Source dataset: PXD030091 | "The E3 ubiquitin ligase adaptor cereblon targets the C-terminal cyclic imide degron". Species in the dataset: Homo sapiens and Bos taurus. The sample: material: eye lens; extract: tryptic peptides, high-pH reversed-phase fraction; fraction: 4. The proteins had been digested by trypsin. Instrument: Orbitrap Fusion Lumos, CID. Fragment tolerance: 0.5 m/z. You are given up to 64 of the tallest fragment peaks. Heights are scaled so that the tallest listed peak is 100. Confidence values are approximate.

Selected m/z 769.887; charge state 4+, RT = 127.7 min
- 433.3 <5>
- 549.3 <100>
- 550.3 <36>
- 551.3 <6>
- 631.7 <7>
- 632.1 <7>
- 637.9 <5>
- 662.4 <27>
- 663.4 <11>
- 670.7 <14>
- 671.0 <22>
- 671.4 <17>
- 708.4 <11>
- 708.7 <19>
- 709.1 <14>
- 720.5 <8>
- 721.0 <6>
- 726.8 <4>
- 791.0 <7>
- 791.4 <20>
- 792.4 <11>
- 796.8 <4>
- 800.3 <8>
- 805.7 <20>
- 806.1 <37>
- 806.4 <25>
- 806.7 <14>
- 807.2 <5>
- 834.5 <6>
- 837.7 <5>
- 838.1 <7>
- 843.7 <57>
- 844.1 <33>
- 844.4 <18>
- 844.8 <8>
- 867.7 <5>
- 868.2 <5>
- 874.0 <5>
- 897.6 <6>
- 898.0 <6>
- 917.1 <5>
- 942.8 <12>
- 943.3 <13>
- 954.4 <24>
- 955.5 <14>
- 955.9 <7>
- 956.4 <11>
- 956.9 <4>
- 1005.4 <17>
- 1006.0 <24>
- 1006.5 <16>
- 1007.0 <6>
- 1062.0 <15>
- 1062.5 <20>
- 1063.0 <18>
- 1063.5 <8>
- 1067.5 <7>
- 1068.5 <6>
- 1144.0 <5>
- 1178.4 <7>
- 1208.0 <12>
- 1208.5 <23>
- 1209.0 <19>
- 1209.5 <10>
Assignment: FHFNEIHSLNVLEGSWVLYELPNYR, probability 90%
PTMs: none
Chemical formula: C145H206N36O39
Explained intensity: 52%
Taxon: Bos taurus
Measured neutral mass: 3075.519 Da
Fragment matches:
549.3	y4+
662.4	y5+
791.4	y6+
954.4	y7+
1067.5	y8+
720.5	y11++
791.0	b13++
955.9	b16++
1006.0	b17++
671.0	b17+++
1062.5	b18++
708.7	b18+++
1208.5	b20++
806.1	b20+++
843.7	b21+++
550.3	y4+ isotope
663.4	y5+ isotope
792.4	y6+ isotope
955.5	y7+ isotope
1068.5	y8+ isotope